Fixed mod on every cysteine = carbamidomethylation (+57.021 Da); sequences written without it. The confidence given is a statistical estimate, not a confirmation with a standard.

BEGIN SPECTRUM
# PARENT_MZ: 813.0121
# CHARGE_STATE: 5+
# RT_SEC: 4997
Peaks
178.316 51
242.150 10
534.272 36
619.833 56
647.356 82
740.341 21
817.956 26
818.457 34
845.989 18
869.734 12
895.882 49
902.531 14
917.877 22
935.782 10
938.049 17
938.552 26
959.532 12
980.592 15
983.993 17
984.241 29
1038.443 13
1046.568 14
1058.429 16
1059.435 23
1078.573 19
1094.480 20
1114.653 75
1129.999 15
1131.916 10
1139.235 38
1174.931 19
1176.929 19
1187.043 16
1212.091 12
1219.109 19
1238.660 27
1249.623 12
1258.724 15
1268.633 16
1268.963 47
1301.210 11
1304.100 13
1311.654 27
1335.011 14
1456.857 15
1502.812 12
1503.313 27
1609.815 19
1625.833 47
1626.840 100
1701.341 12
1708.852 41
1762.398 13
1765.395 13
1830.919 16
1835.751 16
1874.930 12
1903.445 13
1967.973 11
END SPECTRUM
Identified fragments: {"1038.443": "y18²⁺", "1058.429": "z9", "917.877": "z15²⁺", "1094.480": "z19²⁺", "1129.999": "z20²⁺", "1139.235": "z31³⁺", "1176.929": "z32³⁺", "1249.623": "z34³⁺", "1268.633": "z35³⁺", "242.150": "b2", "534.272": "c5", "647.356": "c6", "959.532": "c9", "1046.568": "c10", "1258.724": "c12", "1456.857": "c14", "845.989": "c16²⁺", "902.531": "c17²⁺", "938.049": "c18²⁺", "1114.653": "c22²⁺", "1502.812": "c28²⁺", "1059.435": "z9+H", "1835.751": "z15+H", "938.552": "c18²⁺+i", "1268.963": "z35³⁺+i", "1503.313": "c28²⁺+i"}
Candidate peptides:
1. LQGSMLKPSSLVVVHPLAKPGADPCLYQNGGCEHICK [strong]
Modifications: only the fixed ones; Monoisotopic mass: 4060.0155 Da; Mass error: +2.1 ppm; Intensity explained: 44%; Bond coverage: 14 of 36; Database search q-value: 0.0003; Source protein: Pro-epidermal growth factor (EGF, P01133); Protein's organism: Homo sapiens

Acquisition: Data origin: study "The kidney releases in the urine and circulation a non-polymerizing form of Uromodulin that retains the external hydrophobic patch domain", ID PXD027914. This sample is of Homo sapiens origin. Recorded for this sample: method: Orbitrap Fusion Lumos, trypsin digest, EThcD. The digestion used trypsin. The spectra were recorded with EThcD fragmentation.